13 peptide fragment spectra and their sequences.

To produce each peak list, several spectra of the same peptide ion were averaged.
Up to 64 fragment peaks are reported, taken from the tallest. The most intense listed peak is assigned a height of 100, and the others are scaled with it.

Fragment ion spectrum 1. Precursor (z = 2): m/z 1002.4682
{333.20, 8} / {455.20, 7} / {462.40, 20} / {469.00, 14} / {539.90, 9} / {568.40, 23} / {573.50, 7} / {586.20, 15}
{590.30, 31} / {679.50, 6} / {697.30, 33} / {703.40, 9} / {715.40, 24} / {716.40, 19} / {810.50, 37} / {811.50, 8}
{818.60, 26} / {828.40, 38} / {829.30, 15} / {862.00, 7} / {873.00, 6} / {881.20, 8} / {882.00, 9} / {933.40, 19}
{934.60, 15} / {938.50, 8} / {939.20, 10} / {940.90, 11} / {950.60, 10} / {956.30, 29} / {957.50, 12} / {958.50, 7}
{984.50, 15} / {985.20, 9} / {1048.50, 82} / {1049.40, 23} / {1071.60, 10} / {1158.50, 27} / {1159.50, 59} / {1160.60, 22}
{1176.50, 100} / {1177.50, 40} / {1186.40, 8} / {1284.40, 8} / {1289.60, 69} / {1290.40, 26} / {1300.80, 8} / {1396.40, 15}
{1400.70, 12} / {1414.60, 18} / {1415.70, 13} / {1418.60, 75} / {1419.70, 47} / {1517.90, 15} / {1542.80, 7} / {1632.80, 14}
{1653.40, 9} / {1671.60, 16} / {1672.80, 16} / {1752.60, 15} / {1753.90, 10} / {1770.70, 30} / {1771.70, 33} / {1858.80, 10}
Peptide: ELEDVEIQDDDIQEVSK [99%]
Share of listed intensity explained: 78%
Ions assigned:
- 333.20: y3
- 462.40: y4
- 590.30: y5
- 703.40: y6
- 818.60: y7
- 933.40: y8
- 1048.50: y9
- 1176.50: y10
- 1289.60: y11
- 1418.60: y12
- 1517.90: y13
- 1632.80: y14
- 586.20: b5
- 715.40: b6
- 828.40: b7
- 956.30: b8
- 1071.60: b9
- 1186.40: b10
- 1414.60: b12
- 1542.80: b13
- 1671.60: b14
- 1770.70: b15
- 1159.50: y10-NH3
- 1400.70: y12-H2O
- 697.30: b6-H2O
- 810.50: b7-H2O
- 1284.40: b11-NH3
- 1158.50: y10-H2O or a10
- 811.50: b7-H2O M+1
- 829.30: b7 M+1
- 1049.40: y9 M+1
- 1160.60: y10-NH3 M+1
- 1177.50: y10 M+1
- 1290.40: y11 M+1
- 1415.70: b12 M+1
- 1419.70: y12 M+1
- 1771.70: b15 M+1

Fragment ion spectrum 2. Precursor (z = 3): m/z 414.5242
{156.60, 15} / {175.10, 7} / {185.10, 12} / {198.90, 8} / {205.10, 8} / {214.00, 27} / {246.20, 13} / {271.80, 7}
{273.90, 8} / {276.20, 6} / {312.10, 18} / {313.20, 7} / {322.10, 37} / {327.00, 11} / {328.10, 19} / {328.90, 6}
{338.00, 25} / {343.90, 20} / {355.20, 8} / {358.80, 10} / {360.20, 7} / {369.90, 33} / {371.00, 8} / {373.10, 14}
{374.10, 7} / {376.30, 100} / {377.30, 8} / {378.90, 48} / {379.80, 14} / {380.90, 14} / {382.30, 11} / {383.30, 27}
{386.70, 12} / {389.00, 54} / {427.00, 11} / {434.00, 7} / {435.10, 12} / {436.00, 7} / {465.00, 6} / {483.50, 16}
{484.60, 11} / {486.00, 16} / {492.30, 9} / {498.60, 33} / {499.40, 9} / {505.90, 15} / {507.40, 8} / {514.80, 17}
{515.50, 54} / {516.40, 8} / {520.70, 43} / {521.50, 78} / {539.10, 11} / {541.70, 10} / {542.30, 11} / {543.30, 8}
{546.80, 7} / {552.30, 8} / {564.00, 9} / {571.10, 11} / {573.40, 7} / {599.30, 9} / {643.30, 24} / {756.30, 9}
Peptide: DPC(+57.02)ILTDDHR [99%]
Share of listed intensity explained: 35%
Ions assigned:
- 175.10: y1
- 312.10: y2
- 542.30: y4
- 271.80: y4^2+
- 643.30: y5
- 322.10: y5^2+
- 756.30: y6
- 378.90: y6^2+
- 435.10: y7^2+
- 515.50: y8^2+
- 564.00: y9^2+
- 376.30: y9^3+
- 373.10: b3
- 486.00: b4
- 599.30: b5
- 185.10: a2

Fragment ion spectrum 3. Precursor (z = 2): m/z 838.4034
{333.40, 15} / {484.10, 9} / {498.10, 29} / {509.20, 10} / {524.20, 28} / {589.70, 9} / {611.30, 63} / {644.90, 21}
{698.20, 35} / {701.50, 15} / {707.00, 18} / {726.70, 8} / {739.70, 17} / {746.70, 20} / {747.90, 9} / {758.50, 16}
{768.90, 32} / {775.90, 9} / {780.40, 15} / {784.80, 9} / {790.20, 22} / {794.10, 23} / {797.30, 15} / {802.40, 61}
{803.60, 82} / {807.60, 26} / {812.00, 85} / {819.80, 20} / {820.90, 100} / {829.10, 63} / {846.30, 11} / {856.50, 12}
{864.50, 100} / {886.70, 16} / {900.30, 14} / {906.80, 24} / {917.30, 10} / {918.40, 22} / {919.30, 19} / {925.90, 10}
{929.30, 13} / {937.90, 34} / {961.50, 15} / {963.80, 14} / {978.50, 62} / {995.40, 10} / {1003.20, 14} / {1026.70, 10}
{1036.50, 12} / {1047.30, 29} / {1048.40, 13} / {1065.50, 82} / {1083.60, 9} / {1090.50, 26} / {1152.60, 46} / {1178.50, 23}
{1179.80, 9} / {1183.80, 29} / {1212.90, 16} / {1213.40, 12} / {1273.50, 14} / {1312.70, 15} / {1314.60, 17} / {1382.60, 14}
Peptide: C(+39.99)LLQLSNPNEETFK [90%]
Share of listed intensity explained: 34%
Ions assigned:
- 524.20: y4
- 864.50: y7
- 978.50: y8
- 1065.50: y9
- 1178.50: y10
- 589.70: y10^2+
- 498.10: b4
- 611.30: b5
- 698.20: b6
- 1152.60: b10
- 1382.60: b12
- 846.30: y7-H2O
- 829.10: precursor-H2O^2+

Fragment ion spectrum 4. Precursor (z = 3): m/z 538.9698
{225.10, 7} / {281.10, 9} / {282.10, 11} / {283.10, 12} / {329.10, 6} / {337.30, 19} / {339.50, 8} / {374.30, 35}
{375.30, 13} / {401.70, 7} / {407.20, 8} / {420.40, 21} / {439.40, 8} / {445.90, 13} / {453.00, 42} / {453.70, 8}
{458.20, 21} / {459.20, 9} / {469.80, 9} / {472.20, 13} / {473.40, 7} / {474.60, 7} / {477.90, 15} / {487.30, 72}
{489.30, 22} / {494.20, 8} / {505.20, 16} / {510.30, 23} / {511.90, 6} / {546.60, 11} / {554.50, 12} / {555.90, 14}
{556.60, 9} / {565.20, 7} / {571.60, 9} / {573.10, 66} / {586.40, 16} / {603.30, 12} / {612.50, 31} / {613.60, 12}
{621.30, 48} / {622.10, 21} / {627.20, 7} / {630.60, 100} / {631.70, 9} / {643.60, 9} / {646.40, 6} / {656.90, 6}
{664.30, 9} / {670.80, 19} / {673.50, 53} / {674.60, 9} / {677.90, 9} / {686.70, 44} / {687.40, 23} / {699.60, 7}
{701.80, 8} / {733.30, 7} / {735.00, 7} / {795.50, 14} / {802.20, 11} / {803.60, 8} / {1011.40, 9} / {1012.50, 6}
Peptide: ELLDTAGLESVLVQK [99%]
Share of listed intensity explained: 55%
Ions assigned:
- 374.30: y3
- 487.30: y4
- 586.40: y5
- 673.50: y6
- 337.30: y6^2+
- 401.70: y7^2+
- 458.20: y8^2+
- 573.10: y11^2+
- 630.60: y12^2+
- 686.70: y13^2+
- 407.20: b8^2+
- 472.20: b9^2+
- 621.30: b12^2+
- 670.80: b13^2+
- 225.10: b2-H2O
- 795.50: b8-H2O
- 555.90: b11-H2O^2+
- 612.50: b12-H2O^2+
- 375.30: y3 M+1
- 674.60: y6 M+1

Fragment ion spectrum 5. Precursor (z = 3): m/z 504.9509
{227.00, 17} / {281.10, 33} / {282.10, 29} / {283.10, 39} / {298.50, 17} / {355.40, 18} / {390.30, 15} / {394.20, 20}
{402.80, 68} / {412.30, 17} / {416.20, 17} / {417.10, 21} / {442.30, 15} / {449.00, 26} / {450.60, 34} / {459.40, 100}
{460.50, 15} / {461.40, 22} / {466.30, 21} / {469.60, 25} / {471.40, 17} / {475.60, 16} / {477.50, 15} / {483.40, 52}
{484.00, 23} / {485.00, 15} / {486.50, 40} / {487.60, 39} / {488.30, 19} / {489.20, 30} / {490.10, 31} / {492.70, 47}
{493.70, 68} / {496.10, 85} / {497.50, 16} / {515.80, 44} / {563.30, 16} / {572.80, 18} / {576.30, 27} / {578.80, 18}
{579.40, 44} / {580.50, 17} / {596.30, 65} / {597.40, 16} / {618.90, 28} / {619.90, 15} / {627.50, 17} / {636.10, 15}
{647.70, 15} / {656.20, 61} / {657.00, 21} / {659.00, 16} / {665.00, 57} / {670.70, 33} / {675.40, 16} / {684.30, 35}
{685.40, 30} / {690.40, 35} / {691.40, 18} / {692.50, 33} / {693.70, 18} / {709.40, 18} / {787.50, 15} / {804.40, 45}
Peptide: ALANLLINNDSNIK [99%]
Share of listed intensity explained: 37%
Ions assigned:
- 461.40: y4
- 576.30: y5
- 690.40: y6
- 804.40: y7
- 402.80: y7^2+
- 459.40: y8^2+
- 515.80: y9^2+
- 665.00: y12^2+
- 483.40: b5
- 596.30: b6
- 709.40: b7
- 355.40: b7^2+
- 412.30: b8^2+
- 469.60: b9^2+
- 627.50: b12^2+
- 684.30: b13^2+
- 466.30: b5-NH3
- 597.40: b6 M+1
- 691.40: y6 M+1

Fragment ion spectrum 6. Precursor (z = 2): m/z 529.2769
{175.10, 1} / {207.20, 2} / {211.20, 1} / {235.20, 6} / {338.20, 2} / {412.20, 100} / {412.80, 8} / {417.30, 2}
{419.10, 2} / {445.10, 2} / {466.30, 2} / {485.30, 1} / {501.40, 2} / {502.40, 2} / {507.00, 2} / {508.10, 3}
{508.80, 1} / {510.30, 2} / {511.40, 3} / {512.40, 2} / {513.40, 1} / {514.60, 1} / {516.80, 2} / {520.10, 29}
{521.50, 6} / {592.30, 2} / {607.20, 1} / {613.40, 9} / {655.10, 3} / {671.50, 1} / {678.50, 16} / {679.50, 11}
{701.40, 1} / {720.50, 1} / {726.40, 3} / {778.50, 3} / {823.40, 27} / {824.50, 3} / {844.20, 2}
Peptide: FSPLFQYR [99%]
Share of listed intensity explained: 69%
Ions assigned:
- 175.10: y1
- 338.20: y2
- 466.30: y3
- 613.40: y4
- 726.40: y5
- 823.40: y6
- 412.20: y6^2+
- 235.20: b2
- 592.30: b5
- 207.20: a2
- 520.10: precursor-H2O^2+
- 824.50: y6 M+1

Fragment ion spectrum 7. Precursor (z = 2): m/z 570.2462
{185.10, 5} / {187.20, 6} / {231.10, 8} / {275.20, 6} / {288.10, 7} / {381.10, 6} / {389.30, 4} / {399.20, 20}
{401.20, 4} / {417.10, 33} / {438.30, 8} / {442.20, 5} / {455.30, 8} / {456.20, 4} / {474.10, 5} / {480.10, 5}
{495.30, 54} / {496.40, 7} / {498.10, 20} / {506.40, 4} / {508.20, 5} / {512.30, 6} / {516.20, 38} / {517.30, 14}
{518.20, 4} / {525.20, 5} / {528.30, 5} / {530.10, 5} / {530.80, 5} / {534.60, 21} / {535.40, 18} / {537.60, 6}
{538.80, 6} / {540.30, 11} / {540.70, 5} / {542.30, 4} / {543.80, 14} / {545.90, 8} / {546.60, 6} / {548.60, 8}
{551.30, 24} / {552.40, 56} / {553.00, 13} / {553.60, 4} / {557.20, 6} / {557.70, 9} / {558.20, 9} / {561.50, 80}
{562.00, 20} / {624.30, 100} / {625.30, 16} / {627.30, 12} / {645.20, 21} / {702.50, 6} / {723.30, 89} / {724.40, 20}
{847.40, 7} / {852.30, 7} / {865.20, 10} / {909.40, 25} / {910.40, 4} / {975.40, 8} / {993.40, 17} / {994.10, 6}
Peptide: DDGEVEGYQK [99%]
Share of listed intensity explained: 65%
Ions assigned:
- 275.20: y2
- 438.30: y3
- 495.30: y4
- 624.30: y5
- 723.30: y6
- 852.30: y7
- 909.40: y8
- 455.30: y8^2+
- 231.10: b2
- 288.10: b3
- 417.10: b4
- 516.20: b5
- 645.20: b6
- 865.20: b8
- 993.40: b9
- 399.20: b4-H2O
- 498.10: b5-H2O
- 627.30: b6-H2O
- 847.40: b8-H2O
- 975.40: b9-H2O
- 561.50: precursor-H2O^2+
- 496.40: y4 M+1
- 517.30: b5 M+1
- 625.30: y5 M+1
- 724.40: y6 M+1
- 910.40: y8 M+1

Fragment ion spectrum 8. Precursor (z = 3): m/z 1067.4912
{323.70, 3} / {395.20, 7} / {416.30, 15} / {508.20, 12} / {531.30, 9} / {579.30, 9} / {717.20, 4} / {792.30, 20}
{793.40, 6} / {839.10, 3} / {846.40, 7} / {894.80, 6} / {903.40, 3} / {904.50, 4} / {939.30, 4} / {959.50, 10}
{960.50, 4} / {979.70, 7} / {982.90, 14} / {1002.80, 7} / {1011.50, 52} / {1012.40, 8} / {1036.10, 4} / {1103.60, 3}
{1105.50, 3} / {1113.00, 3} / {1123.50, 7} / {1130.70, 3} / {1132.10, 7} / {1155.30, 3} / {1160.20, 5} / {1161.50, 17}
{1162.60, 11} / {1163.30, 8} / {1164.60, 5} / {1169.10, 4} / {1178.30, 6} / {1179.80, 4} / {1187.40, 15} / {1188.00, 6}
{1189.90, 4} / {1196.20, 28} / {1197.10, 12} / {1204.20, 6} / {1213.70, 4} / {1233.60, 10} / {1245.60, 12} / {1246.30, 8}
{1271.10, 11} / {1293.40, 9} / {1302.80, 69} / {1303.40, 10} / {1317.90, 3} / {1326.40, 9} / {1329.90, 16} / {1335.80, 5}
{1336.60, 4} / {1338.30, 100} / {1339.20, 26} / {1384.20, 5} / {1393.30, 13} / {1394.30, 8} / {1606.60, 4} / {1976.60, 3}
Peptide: EPDALANVQQIGSAEHFGM(+15.99)TELEWDPSGR [99%]
Share of listed intensity explained: 67%
Ions assigned:
- 416.30: y4
- 531.30: y5
- 717.20: y6
- 846.40: y7
- 959.50: y8
- 939.30: y16^2+
- 982.90: y17^2+
- 1011.50: y18^2+
- 1132.10: y20^2+
- 1196.20: y21^2+
- 1245.60: y22^2+
- 1302.80: y23^2+
- 1338.30: y24^2+
- 1179.80: b11
- 1178.30: b22^2+
- 1335.80: b24^2+
- 1393.30: b25^2+
- 395.20: b4-H2O
- 508.20: b5-H2O
- 579.30: b6-H2O
- 1161.50: b11-H2O
- 1169.10: b22-H2O^2+
- 1233.60: b23-H2O^2+
- 1384.20: b25-H2O^2+
- 792.30: b8-H2O or y21-NH3^3+
- 1187.40: y21-H2O^2+ or y21-NH3^2+
- 960.50: y8 M+1
- 1162.60: b11-H2O M+1

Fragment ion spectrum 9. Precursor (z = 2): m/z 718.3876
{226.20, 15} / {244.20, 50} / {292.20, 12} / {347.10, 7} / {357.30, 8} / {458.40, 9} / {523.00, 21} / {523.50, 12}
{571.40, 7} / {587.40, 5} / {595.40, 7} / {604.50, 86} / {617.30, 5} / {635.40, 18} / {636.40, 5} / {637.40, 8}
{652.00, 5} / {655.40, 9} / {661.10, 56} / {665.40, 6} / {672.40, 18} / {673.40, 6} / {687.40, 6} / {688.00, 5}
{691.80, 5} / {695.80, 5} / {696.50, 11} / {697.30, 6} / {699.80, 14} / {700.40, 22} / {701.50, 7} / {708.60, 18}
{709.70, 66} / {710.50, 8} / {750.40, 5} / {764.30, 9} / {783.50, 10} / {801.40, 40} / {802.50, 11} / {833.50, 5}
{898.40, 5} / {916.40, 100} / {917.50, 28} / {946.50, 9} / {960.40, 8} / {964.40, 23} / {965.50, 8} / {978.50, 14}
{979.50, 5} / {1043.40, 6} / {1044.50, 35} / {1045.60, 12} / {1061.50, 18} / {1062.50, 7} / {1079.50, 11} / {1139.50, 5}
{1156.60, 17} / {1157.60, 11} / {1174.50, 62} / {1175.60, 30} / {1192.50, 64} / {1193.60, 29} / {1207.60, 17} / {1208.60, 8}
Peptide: DIYKDETLTIPK [99%]
Share of listed intensity explained: 77%
Ions assigned:
- 244.20: y2
- 357.30: y3
- 571.40: y5
- 672.40: y6
- 801.40: y7
- 916.40: y8
- 1044.50: y9
- 523.00: y9^2+
- 1207.60: y10
- 604.50: y10^2+
- 661.10: y11^2+
- 635.40: b5
- 764.30: b6
- 978.50: b8
- 1079.50: b9
- 1192.50: b10
- 226.20: y2-H2O
- 655.40: y6-NH3
- 783.50: y7-H2O
- 898.40: y8-H2O
- 595.40: y10-H2O^2+
- 652.00: y11-H2O^2+
- 617.30: b5-H2O
- 960.40: b8-H2O
- 1061.50: b9-H2O
- 1174.50: b10-H2O
- 709.70: precursor-H2O^2+
- 636.40: b5 M+1
- 673.40: y6 M+1
- 802.50: y7 M+1
- 917.50: y8 M+1
- 979.50: b8 M+1
- 1045.60: y9 M+1
- 1175.60: b10-H2O M+1
- 1193.60: b10 M+1
- 1208.60: y10 M+1

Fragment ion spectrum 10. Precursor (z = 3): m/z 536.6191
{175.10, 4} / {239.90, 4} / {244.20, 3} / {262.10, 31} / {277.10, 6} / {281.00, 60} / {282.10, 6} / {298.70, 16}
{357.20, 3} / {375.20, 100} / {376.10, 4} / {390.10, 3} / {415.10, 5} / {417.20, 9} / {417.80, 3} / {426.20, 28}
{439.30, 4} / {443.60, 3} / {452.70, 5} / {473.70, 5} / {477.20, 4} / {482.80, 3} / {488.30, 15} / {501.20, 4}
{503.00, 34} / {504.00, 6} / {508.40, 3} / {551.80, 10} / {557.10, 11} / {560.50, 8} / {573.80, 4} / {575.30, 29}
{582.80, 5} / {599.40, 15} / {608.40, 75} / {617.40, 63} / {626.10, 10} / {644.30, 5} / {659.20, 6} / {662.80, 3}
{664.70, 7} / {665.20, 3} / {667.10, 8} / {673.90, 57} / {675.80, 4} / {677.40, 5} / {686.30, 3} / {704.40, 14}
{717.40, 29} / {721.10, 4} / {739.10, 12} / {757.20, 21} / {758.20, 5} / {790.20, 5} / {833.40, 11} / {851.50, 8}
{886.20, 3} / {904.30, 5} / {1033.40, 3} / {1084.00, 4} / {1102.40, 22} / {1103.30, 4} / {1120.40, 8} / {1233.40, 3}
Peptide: EQWLSIFESLLSR [99%]
Share of listed intensity explained: 70%
Ions assigned:
- 175.10: y1
- 262.10: y2
- 375.20: y3
- 488.30: y4
- 575.30: y5
- 704.40: y6
- 851.50: y7
- 482.80: y8^2+
- 582.80: y10^2+
- 675.80: y11^2+
- 557.10: b4
- 644.30: b5
- 757.20: b6
- 904.30: b7
- 452.70: b7^2+
- 1033.40: b8
- 1120.40: b9
- 617.40: b10^2+
- 673.90: b11^2+
- 717.40: b12^2+
- 357.20: y3-H2O
- 833.40: y7-H2O
- 417.20: y7-H2O^2+
- 626.10: b5-H2O
- 1102.40: b9-H2O
- 551.80: b9-H2O^2+
- 608.40: b10-H2O^2+
- 426.20: y7^2+ or b3-H2O
- 376.10: y3 M+1
- 758.20: b6 M+1
- 1103.30: b9-H2O M+1

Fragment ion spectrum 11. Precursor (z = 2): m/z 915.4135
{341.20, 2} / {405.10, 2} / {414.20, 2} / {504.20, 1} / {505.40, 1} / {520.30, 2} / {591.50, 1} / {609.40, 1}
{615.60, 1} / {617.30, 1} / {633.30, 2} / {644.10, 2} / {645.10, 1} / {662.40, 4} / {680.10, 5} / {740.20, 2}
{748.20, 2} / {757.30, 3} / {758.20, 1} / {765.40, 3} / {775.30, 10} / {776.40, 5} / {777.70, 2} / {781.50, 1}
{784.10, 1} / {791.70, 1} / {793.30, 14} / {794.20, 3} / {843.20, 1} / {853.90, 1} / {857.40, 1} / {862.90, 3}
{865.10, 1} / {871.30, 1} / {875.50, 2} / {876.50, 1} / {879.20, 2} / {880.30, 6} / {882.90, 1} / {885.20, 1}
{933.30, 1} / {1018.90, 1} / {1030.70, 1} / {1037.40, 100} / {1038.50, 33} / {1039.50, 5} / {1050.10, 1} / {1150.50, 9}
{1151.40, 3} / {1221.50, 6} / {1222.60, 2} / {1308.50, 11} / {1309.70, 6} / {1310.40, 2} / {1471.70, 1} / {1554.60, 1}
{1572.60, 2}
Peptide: C(+57.02)PTYSAIPC(+57.02)FIDTER [99%]
Share of listed intensity explained: 74%
Ions assigned:
- 405.10: y3
- 1037.40: y8
- 1150.50: y9
- 1221.50: y10
- 1308.50: y11
- 680.10: b6
- 793.30: b7
- 777.70: y13-H2O^2+
- 775.30: b7-H2O
- 765.40: a7
- 776.40: b7-H2O M+1
- 794.20: b7 M+1
- 1038.50: y8 M+1
- 1151.40: y9 M+1
- 1222.60: y10 M+1
- 1309.70: y11 M+1

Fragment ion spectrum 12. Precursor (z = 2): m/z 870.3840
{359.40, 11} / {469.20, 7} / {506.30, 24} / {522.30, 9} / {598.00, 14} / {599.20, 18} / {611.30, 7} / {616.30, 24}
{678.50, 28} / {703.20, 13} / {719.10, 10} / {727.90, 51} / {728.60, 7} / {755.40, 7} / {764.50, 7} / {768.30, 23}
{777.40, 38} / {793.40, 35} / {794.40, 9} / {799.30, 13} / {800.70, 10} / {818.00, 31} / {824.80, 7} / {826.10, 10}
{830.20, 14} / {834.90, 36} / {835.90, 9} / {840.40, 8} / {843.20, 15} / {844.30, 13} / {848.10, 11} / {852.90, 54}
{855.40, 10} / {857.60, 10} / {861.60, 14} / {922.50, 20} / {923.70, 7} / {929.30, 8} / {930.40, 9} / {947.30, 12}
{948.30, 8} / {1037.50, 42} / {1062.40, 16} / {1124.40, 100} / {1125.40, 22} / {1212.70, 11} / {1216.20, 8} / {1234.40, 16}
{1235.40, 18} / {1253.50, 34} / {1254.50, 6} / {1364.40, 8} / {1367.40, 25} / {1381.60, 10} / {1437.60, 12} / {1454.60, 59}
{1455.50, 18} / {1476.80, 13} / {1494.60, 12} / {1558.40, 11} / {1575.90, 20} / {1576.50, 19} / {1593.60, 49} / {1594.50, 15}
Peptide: DAVSNESDEDGDFLVK [99%]
Share of listed intensity explained: 62%
Ions assigned:
- 506.30: y4
- 678.50: y6
- 793.40: y7
- 922.50: y8
- 1037.50: y9
- 1124.40: y10
- 1253.50: y11
- 1454.60: y13
- 727.90: y13^2+
- 777.40: y14^2+
- 616.30: b6
- 703.20: b7
- 947.30: b9
- 1062.40: b10
- 1234.40: b12
- 1381.60: b13
- 1494.60: b14
- 1593.60: b15
- 1437.60: y13-NH3
- 469.20: b5-H2O
- 599.20: b6-NH3
- 929.30: b9-H2O
- 930.40: b9-NH3
- 1364.40: b13-NH3
- 1576.50: b15-NH3
- 861.60: precursor-H2O^2+
- 794.40: y7 M+1
- 948.30: b9 M+1
- 1125.40: y10 M+1
- 1254.50: y11 M+1
- 1455.50: y13 M+1
- 1594.50: b15 M+1

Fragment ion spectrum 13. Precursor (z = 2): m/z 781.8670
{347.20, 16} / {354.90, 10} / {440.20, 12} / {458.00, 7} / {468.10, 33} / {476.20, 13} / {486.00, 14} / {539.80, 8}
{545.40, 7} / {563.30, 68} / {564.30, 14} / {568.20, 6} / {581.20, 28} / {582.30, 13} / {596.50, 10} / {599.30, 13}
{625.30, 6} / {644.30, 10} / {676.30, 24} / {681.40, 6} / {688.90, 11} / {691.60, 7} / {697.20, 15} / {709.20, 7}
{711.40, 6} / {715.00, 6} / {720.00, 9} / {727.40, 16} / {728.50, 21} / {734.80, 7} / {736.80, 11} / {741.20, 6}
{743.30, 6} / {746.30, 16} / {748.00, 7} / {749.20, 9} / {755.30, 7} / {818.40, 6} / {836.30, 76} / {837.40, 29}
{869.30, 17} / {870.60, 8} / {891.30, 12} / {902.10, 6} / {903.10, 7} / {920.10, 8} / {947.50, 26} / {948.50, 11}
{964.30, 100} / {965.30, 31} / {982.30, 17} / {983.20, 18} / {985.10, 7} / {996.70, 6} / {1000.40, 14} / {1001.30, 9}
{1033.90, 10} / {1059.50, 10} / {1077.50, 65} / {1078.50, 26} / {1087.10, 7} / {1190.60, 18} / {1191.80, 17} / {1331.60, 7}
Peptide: EGWIIQC(+57.02)ISEDGR [99%]
Share of listed intensity explained: 62%
Ions assigned:
- 347.20: y3
- 476.20: y4
- 563.30: y5
- 676.30: y6
- 836.30: y7
- 964.30: y8
- 1077.50: y9
- 1190.60: y10
- 688.90: y11^2+
- 599.30: b5
- 727.40: b6
- 1000.40: b8
- 1331.60: b11
- 818.40: y7-H2O
- 468.10: b4-H2O
- 581.20: b5-H2O
- 869.30: b7-H2O
- 1059.50: y9-H2O or a9
- 564.30: y5 M+1
- 582.30: b5-H2O M+1
- 837.40: y7 M+1
- 965.30: y8 M+1
- 1001.30: b8 M+1
- 1078.50: y9 M+1

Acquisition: Biological source: Schizosaccharomyces pombe. The peptide ions were fragmented by CID. Fragments were measured at unit resolution, so match them within 0.5 m/z.